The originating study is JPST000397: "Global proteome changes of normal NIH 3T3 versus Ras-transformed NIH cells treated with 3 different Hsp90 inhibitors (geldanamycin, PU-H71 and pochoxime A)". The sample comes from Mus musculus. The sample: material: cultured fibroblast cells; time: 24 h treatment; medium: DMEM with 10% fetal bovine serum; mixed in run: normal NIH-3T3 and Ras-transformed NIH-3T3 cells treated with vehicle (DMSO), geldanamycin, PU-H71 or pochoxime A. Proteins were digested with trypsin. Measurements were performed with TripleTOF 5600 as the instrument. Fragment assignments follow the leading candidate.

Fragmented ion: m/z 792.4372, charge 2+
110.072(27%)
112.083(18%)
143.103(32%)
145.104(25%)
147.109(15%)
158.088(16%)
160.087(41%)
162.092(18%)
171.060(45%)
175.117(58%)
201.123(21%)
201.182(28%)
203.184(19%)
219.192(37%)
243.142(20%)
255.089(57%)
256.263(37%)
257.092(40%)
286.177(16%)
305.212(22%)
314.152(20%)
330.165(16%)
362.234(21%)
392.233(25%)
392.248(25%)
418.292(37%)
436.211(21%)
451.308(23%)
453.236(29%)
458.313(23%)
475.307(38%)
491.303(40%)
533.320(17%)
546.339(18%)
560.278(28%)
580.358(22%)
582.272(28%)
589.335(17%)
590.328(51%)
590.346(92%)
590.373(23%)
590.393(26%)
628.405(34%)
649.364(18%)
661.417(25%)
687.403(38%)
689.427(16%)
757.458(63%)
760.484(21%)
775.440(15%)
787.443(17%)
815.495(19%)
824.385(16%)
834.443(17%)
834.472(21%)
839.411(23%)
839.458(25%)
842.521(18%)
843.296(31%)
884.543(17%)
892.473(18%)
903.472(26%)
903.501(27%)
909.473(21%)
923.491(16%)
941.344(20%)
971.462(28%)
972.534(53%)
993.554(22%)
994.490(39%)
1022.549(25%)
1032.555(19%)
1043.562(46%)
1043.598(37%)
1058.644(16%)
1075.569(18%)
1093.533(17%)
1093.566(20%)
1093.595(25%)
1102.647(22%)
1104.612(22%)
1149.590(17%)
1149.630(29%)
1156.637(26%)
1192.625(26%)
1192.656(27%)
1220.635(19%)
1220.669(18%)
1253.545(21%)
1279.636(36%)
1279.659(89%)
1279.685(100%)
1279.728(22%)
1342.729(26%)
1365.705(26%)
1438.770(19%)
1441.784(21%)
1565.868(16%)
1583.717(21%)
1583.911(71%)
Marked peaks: 175.117 is y1 +R | 453.236 is y3 +FM | 582.272 is y4 +E | 824.385 is y6 +LE | 994.490 is y8 +AV | 1093.566 is y9 +V | 1192.625 is y10 +V | 392.248 is b1 +[+304.2054]-S | 590.373 is b3 +VV | 661.417 is b4 +A | 760.484 is b5 +V | 1075.569 is y9-H2O | 305.212 is cleaved tag
Shortlist: {"[+304.2054]-SVVAVLEEFMR": 0.90}
PTMs: an iTRAQ 8-plex tag on the N-terminus
Molecular formula: C64[13C]7H118N17[15N]O20S
Theoretical neutral mass: 1582.8696 Da
Precursor error: -6.1 ppm
Cleavages seen: 8 of 10
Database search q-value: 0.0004